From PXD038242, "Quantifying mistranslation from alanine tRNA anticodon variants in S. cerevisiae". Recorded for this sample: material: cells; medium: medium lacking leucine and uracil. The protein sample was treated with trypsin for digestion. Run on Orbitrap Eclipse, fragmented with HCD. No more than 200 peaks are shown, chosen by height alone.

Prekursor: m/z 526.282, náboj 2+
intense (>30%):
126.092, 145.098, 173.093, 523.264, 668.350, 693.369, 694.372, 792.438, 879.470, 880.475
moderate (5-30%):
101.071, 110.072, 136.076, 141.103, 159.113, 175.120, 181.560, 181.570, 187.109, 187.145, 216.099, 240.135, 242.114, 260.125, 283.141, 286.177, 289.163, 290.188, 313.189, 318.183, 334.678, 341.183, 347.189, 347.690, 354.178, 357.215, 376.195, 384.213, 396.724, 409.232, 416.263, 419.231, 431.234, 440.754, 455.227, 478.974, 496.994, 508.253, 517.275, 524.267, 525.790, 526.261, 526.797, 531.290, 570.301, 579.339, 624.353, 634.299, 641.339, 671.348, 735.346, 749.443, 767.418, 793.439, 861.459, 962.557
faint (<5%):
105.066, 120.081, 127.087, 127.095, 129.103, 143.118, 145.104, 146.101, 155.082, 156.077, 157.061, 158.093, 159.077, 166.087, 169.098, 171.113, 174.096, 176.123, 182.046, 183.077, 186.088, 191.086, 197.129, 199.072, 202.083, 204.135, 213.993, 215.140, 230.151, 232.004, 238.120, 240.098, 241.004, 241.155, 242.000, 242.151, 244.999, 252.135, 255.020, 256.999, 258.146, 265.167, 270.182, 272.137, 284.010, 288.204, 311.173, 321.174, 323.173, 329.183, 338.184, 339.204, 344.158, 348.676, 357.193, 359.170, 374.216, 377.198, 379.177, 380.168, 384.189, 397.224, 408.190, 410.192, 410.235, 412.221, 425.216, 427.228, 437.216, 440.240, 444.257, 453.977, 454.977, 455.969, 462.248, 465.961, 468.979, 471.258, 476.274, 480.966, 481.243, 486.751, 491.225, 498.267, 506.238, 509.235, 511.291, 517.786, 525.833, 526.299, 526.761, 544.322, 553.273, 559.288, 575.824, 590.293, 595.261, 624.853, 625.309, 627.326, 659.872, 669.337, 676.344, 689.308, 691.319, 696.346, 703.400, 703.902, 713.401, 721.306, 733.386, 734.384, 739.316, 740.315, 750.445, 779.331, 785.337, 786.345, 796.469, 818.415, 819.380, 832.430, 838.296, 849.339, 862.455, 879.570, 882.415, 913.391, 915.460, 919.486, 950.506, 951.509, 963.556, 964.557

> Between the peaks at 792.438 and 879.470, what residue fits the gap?
They sit 87.032 apart, and that matches serine (S) (residue mass 87.032).

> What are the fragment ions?
| m/z | ion |
|---|---|
| 175.120 | y1 +R |
| 289.163 | y2 +N |
| 376.195 | y3 +S |
| 523.264 | y4 +F |
| 693.369 | y5 +K[Acetyl] |
| 347.189 | y5(2+) |
| 792.438 | y6 +V |
| 396.724 | y6(2+) |
| 879.470 | y7 +S |
| 440.240 | y7(2+) |
| 950.506 | y8 +A |
| 173.093 | b2 +TA |
| 260.125 | b3 +S |
| 158.093 | y1-NH3 |
| 272.137 | y2-NH3 |
| 359.170 | y3-NH3 |
| 506.238 | y4-NH3 |
| 676.344 | y5-NH3 |
| 338.184 | y5-H2O(2+) |
| 861.459 | y7-H2O |
| 431.234 | y7-H2O(2+) |
| 155.082 | b2-H2O |
| 242.114 | b3-H2O |
| 341.183 | b4-H2O |
| 511.291 | b5-H2O |
| 145.098 | a2 |
| 517.275 | p-H2O(2+) |
| 159.077 | int(AS) |
| 159.113 | int(SV-CO) |
| 169.098 | int(SV-H2O) |
| 187.109 | int(SV) |
| 202.083 | int(SN) |
| 240.135 | int(ASV-H2O) |
| 258.146 | int(ASV) |
| 270.182 | int(VK[Acetyl]) |
| 290.188 | int(K[Acetyl]F-CO) |
| 318.183 | int(K[Acetyl]F) |
| 339.204 | int(SVK[Acetyl]-H2O) |
| 357.215 | int(SVK[Acetyl]) |
| 120.081 | immonium F |
| 126.092 | immonium K(ac)-NH3 |
| 143.118 | immonium K(ac) |
| 127.095 | immonium K(ac)-NH3 isotope |
| 146.101 | a2 isotope |
| 174.096 | b2 isotope |
| 176.123 | y1 isotope |
| 347.690 | y5(2+) isotope |
| 377.198 | y3 isotope |
| 397.224 | y6(2+) isotope |
| 524.267 | y4 isotope |
| 694.372 | y5 isotope |
| 793.439 | y6 isotope |
| 862.455 | y7-H2O isotope |
| 880.475 | y7 isotope |
| 951.509 | y8 isotope |

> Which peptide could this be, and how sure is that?
TASVK[Acetyl]FSNR
Assignment confidence: 0.99